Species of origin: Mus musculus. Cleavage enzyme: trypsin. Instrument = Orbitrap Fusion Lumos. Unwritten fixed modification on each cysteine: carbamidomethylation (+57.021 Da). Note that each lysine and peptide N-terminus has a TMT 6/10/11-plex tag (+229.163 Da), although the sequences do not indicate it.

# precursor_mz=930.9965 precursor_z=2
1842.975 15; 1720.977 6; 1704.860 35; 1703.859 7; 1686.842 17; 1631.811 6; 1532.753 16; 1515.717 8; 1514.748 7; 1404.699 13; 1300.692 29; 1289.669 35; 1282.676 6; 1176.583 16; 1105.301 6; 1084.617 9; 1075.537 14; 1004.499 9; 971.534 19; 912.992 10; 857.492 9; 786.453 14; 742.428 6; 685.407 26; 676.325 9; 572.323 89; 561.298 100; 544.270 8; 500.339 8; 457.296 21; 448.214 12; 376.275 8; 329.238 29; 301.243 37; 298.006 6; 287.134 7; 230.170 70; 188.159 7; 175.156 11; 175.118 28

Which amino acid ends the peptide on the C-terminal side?
Arginine (R).

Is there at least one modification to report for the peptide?
No reportable modification.

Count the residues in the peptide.
Residue count: 16.

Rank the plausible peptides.
VQDLTAGGITDIGSER
Confidence in the match: 0.99

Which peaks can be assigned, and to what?
- y1, 175.118
- whole tag, 230.170
- y2-NH3, 287.134
- a1, 301.243
- b1, 329.238
- y4, 448.214
- b2, 457.296
- y5-NH3, 544.270
- y5, 561.298
- b3, 572.323
- y6, 676.325
- b4, 685.407
- b5, 786.453
- b6, 857.492
- b8, 971.534
- y10, 1004.499
- y11, 1075.537
- b9, 1084.617
- y12, 1176.583
- b11-H2O, 1282.676
- y13, 1289.669
- b11, 1300.692
- y14, 1404.699
- y15-H2O, 1514.748
- y15-NH3, 1515.717
- y15, 1532.753

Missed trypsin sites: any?
The peptide contains none.